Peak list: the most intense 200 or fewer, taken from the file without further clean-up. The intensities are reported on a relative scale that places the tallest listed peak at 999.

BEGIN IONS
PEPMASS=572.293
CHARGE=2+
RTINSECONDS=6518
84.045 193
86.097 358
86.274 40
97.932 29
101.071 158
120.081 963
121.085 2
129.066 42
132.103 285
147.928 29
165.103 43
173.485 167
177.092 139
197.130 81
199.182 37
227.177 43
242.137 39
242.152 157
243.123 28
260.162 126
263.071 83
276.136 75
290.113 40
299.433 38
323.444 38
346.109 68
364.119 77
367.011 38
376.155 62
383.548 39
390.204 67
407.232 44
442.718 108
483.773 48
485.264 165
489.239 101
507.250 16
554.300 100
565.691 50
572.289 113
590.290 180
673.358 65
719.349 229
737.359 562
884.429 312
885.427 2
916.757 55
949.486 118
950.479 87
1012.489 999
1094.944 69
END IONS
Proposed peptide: LLM[+15.9949]DTFFQI (confident, 99%)
Molecular formula: C54H82N10O15S
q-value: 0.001
Measured neutral mass: 1142.571 Da
Fragment assignments:
1012.489: b8+
120.081: Imm-F
737.359: b6+
86.097: Imm-L/I
884.429: b7+
132.103: y1+
719.349: b6-H2O+
84.045: Imm-Q-NH3
590.290: b5+
101.071: Imm-Q
242.152: y2-H2O+
260.162: y2+
489.239: b4+
554.300: y4+
263.071: internal M[+15.9949]D
364.119: internal M[+15.9949]DT
276.136: internal FQ
346.109: internal M[+15.9949]DT-H2O
390.204: y3-NH3+
673.358: b6-CH4SO+
376.155: internal LM[+15.9949]D
407.232: y3+
227.177: b2+
199.182: a2+
885.427: b7+ M+1
121.085: Imm-F M+1

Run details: Sample from Homo sapiens. Recorded for this sample: run type: fraction series; strain: SK-N-MC expressing HLA-A*02:01; material: cells; health: Ewing sarcoma; treatment: untreated; extract: HLA class I peptides (bb7.2 immunoprecipitation); fraction: 5. Digestion: none; peptides measured without protease treatment. MS instrument: Orbitrap Fusion.